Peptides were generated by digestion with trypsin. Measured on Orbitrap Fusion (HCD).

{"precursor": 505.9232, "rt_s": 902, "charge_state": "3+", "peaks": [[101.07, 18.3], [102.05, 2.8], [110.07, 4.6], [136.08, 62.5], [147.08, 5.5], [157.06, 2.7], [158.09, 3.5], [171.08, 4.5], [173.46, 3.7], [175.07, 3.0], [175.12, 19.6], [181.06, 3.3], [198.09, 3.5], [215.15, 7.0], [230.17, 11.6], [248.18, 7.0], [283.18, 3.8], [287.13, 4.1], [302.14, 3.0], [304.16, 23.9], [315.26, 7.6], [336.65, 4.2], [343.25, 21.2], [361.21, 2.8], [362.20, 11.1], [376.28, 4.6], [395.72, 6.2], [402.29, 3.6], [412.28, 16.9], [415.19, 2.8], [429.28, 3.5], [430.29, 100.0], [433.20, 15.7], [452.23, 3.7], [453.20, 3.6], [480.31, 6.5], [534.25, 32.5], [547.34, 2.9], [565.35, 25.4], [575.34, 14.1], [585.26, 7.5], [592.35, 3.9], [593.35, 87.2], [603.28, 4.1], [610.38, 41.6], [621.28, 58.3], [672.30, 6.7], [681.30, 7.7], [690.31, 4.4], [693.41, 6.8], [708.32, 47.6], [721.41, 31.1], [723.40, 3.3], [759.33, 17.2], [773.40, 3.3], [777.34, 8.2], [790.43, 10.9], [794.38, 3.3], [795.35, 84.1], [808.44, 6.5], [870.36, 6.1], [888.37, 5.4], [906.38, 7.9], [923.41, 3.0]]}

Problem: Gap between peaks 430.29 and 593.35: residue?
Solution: The gap amounts to 163.06; the matching residue is tyrosine (Y) at residue mass 163.06.

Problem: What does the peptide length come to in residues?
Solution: 11 residues long.

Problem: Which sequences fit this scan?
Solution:
1. [TMT6plex]-ISYQSSSTEER	0.99

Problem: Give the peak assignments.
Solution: 175.12 = y1 | 304.16 = y2 | 433.20 = y3 | 534.25 = y4 | 621.28 = y5 | 708.32 = y6 | 795.35 = y7 | 923.41 = y8 | 343.25 = b1 | 430.29 = b2 | 593.35 = b3 | 721.41 = b4 | 808.44 = b5 | 158.09 = y1-NH3 | 287.13 = y2-NH3 | 415.19 = y3-H2O | 603.28 = y5-H2O | 302.14 = y5-H2O++ | 690.31 = y6-H2O | 777.34 = y7-H2O | 906.38 = y8-NH3 | 453.20 = y8-H2O++ | 412.28 = b2-H2O | 575.34 = b3-H2O | 790.43 = b5-H2O | 315.26 = a1 | 402.29 = a2 | 565.35 = a3 | 693.41 = a4 | 147.08 = SS-CO internal | 157.06 = SS-H2O internal | 175.07 = SS internal | 101.07 = Imm-Q | 102.05 = Imm-E | 136.08 = Imm-Y | 230.17 = intact tag

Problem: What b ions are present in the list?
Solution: b1, b2, b3, b4 and b5.